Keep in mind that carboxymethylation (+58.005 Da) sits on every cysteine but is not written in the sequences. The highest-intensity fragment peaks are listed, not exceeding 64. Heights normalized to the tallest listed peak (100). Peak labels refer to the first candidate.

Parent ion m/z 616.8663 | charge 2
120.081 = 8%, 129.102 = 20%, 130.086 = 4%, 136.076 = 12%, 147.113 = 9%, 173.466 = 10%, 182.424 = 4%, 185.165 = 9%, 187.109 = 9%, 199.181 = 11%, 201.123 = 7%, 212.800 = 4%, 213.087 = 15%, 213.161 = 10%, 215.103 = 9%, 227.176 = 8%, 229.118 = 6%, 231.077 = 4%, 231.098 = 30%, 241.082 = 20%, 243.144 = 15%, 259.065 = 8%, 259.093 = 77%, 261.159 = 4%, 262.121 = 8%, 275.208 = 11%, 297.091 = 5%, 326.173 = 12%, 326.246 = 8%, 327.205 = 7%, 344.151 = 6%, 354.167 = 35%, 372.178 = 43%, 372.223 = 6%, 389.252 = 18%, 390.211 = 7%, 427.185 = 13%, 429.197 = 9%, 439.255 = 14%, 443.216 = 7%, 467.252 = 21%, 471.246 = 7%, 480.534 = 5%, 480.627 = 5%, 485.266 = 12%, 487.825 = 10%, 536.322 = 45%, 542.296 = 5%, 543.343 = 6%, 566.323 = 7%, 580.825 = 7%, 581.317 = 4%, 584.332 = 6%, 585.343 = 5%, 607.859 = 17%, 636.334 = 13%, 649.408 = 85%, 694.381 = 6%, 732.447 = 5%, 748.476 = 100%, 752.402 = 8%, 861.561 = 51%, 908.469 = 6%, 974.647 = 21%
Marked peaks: 147.113 (y1+), 275.208 (y2+), 389.252 (y3+), 536.322 (y4+), 649.408 (y5+), 748.476 (y6+), 861.561 (y7+), 974.647 (y8+), 487.825 (y8++), 259.093 (b2+), 372.178 (b3+), 485.266 (b4+), 584.332 (b5+), 129.102 (y1-H2O+), 130.086 (y1-NH3+), 372.223 (y3-NH3+), 543.343 (y9-H2O++), 241.082 (b2-H2O+), 354.167 (b3-H2O+), 467.252 (b4-H2O+), 566.323 (b5-H2O+), 231.098 (a2+), 607.859 (prec-H2O++), 185.165 (int(LV-CO)), 199.181 (int(LL-CO)), 213.161 (int(LV)), 227.176 (int(LL)), 243.144 (int(NK)), 261.159 (int(IF)), 262.121 (int(FN)), 326.246 (int(LLV)), 120.081 (immonium F)
Best candidate: EELLVIFNKK [0.99]
Modifications: none
Calculated monoisotopic mass: 1231.7176 Da
Explained intensity: 75%
Taxon: Homo sapiens
Measured neutral mass: 1231.718 Da
Specificity: one end was not made by the enzyme

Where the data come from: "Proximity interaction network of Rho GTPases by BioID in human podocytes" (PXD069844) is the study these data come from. This sample is of Homo sapiens origin. Doxycycline-induced BirA-Rho GTPase, 50 uM biotin 16 h, RIPA lysis, streptavidin pulldown, gel stacking band, trypsin digestion, nanoLC 3 h gradient, Orbitrap Fusion HCD, Mascot search. Sample details: material: immortalized podocytes, streptavidin pulldown; treatment: BioID bait Rac1; genotype: nucleotide-free mutant. Cleaved with trypsin. Which instrument? Orbitrap Fusion.